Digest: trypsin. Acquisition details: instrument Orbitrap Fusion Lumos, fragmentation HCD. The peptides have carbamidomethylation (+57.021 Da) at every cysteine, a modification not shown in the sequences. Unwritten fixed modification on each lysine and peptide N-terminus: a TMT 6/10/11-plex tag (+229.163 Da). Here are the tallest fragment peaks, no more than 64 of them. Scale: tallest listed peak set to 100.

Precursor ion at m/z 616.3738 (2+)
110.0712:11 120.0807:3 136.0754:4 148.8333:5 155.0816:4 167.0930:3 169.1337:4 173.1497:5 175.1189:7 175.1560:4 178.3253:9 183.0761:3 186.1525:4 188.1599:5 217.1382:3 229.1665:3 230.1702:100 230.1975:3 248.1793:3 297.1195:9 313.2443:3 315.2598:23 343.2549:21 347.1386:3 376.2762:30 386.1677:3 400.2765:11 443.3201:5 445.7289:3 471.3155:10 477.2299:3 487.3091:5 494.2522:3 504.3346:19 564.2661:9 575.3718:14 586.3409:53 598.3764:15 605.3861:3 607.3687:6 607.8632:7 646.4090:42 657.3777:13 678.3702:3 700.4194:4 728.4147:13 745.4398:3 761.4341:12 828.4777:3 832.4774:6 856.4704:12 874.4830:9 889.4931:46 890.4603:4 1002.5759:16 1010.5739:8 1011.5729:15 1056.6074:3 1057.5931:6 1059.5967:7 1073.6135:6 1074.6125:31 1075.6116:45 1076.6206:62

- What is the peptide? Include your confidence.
  IGADAAQK
Probability: 0.99

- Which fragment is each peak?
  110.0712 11 unassigned
120.0807 3 unassigned
136.0754 4 unassigned
148.8333 5 unassigned
155.0816 4 unassigned
167.0930 3 unassigned
169.1337 4 unassigned
173.1497 5 unassigned
175.1189 7 unassigned
175.1560 4 unassigned
178.3253 9 unassigned
183.0761 3 unassigned
186.1525 4 unassigned
188.1599 5 unassigned
217.1382 3 unassigned
229.1665 3 unassigned
230.1702 100 tag ion
230.1975 3 unassigned
248.1793 3 unassigned
297.1195 9 unassigned
313.2443 3 unassigned
315.2598 23 a1+
343.2549 21 b1+
347.1386 3 unassigned
376.2762 30 y1+
386.1677 3 DAAQ internal
400.2765 11 b2+
443.3201 5 a3+
445.7289 3 unassigned
471.3155 10 b3+
477.2299 3 unassigned
487.3091 5 y2-NH3+
494.2522 3 unassigned
504.3346 19 y2+
564.2661 9 unassigned
575.3718 14 y3+
586.3409 53 b4+
598.3764 15 unassigned
605.3861 3 unassigned
607.3687 6 precursor-H2O++
607.8632 7 precursor-NH3++
646.4090 42 y4+
657.3777 13 b5+
678.3702 3 unassigned
700.4194 4 a6+
728.4147 13 b6+
745.4398 3 unassigned
761.4341 12 y5+
828.4777 3 a7+
832.4774 6 y6+
856.4704 12 b7+
874.4830 9 unassigned
889.4931 46 y7+
890.4603 4 unassigned
1002.5759 16 unassigned
1010.5739 8 unassigned
1011.5729 15 unassigned
1056.6074 3 unassigned
1057.5931 6 unassigned
1059.5967 7 unassigned
1073.6135 6 unassigned
1074.6125 31 unassigned
1075.6116 45 unassigned
1076.6206 62 unassigned

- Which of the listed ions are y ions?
  y1, y2, y3, y4, y5, y6 and y7.